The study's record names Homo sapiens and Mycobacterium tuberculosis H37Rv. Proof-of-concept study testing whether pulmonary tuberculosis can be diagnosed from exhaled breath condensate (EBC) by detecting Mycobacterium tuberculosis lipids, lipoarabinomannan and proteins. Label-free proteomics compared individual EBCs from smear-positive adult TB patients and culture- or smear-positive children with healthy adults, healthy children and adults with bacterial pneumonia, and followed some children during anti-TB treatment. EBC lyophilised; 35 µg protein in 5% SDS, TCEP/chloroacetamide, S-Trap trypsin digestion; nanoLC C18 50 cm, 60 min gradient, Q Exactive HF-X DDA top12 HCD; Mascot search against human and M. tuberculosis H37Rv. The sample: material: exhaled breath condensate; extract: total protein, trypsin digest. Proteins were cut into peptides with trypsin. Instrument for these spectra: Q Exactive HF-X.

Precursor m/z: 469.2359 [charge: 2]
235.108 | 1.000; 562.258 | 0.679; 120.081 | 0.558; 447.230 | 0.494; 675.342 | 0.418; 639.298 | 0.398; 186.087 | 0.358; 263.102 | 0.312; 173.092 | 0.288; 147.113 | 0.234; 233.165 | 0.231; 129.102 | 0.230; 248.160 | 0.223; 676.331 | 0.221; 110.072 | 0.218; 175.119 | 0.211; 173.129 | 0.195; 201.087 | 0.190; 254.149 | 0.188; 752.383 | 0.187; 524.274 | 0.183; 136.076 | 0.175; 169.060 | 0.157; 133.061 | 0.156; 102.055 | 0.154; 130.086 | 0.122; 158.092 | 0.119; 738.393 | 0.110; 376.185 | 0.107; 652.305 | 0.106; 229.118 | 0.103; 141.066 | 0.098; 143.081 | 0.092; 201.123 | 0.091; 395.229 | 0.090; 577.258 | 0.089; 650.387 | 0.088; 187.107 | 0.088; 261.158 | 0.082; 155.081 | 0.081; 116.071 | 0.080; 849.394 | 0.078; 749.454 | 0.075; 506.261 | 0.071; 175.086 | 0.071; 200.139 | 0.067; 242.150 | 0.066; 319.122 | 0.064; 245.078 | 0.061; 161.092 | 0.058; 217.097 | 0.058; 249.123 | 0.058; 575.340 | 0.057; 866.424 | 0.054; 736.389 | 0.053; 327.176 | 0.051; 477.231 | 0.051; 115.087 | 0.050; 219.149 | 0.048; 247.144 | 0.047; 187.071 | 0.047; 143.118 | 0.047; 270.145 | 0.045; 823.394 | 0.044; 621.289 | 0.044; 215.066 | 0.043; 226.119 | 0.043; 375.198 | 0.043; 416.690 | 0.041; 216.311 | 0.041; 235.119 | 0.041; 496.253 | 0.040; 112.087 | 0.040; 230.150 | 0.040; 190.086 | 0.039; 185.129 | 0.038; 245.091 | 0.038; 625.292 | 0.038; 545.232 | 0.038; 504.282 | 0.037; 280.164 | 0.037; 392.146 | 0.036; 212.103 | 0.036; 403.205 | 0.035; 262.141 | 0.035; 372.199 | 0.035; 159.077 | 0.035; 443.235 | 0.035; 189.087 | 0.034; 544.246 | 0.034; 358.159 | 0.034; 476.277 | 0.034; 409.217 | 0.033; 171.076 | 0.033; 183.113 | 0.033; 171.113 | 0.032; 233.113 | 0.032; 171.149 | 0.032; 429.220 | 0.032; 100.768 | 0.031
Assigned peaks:
147.113	y1 +K
248.160	y2 +T
395.229	y3 +F
524.274	y4 +E
639.298	y5 +D
752.383	y6 +I
866.424	y7 +N
186.087	b2 +AN
129.102	y1-H2O
130.086	y1-NH3
230.150	y2-H2O
506.261	y4-H2O
621.289	y5-H2O
849.394	y7-NH3
169.060	b2-NH3
158.092	a2
358.159	internal IDE
392.146	internal DEF
102.055	imm. E
120.081	imm. F
Likeliest peptide: ANIDEFTK, 0.99
Molecular formula: C41H64N10O15 | Precursor mass error: +2.1 ppm | Explained intensity: 28% | Bonds covered: 7 of 7 | Order not fixed by the main ion series: none